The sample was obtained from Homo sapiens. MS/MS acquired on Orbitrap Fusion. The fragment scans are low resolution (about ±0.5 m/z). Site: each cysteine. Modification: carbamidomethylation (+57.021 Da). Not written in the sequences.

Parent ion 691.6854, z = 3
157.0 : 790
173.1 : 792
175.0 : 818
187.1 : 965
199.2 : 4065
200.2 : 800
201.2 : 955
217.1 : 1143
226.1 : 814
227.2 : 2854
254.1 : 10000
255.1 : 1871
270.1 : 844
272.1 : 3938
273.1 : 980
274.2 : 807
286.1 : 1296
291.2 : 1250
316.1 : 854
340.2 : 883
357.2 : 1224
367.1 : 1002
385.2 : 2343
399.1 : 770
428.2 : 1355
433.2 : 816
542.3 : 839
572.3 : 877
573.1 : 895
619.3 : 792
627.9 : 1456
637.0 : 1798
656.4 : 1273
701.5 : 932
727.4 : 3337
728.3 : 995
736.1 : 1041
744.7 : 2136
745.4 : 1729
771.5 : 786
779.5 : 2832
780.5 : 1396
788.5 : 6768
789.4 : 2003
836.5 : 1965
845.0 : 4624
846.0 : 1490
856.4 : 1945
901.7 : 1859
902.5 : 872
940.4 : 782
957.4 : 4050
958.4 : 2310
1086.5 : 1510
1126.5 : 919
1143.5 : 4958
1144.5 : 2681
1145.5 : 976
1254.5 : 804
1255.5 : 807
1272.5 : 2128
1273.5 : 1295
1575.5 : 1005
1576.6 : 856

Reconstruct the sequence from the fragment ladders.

Precursor at m/z 691.6854 and 3+, hence neutral mass 2072.034 Da.

y series, read from the C-terminus, starting from water plus a proton (19.018):
y 291.2: +272.2 = a gap of unknown composition
y 428.2: +137.0 = H
y 542.3: +114.1 = N
y 656.4: +114.1 = N
y 727.4: +71.0 = A
y 856.4: +129.0 = E
y 957.4: +101.0 = T
y 1086.5: +129.1 = E
y 1143.5: +57.0 = G
y 1272.5: +129.0 = E
y 1575.5: +303.0 = a gap that could be F + R, or M(+15.99) + R
End of the y ladder to MH+: 497.5 = a gap of unknown composition

Start at 1.007 (a proton) and follow the b series from the N-terminus:
b 272.1: +271.1 = a gap that could be D + R
b 385.2: +113.1 = L/I

Given the precursor mass, the b ion at 385.2 and the y ion at 1575.5 break bonds that are 113.3 apart: L/I

From these steps alone: <271.1>LL<303.0>EGETEANNH<272.2>. I and L are not distinguished.

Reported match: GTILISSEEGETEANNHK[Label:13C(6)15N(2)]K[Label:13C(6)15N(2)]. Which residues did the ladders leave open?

GTI accounts for the 271.1 gap (calc. 271.153).
SSE accounts for the 303.0 gap (calc. 303.107).
K[Label:13C(6)15N(2)]K[Label:13C(6)15N(2)] accounts for the 272.2 gap (calc. 272.218).
Peptide mass: 2072.036 Da (calculated).

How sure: 99%
Ion assignments:
254.1 b3-18
272.1 b3
291.2 y2
367.1 b4-18
385.2 b4
428.2 y3
542.3 y4
572.3 y10^2
627.9 y11-18^2
637.0 y11^2
656.4 y5
701.5 y12^2
727.4 y6
728.3 y6 M+1
744.7 y13^2
779.5 y14-18^2
788.5 y14^2
845.0 y15^2
856.4 y7
901.7 y16^2
940.4 y8-17
957.4 y8
958.4 y8 M+1
1086.5 y9
1126.5 y10-17
1143.5 y10
1144.5 y10 M+1
1254.5 y11-18
1255.5 y11-17
1272.5 y11
1273.5 y11 M+1
1575.5 y14
1576.6 y14 M+1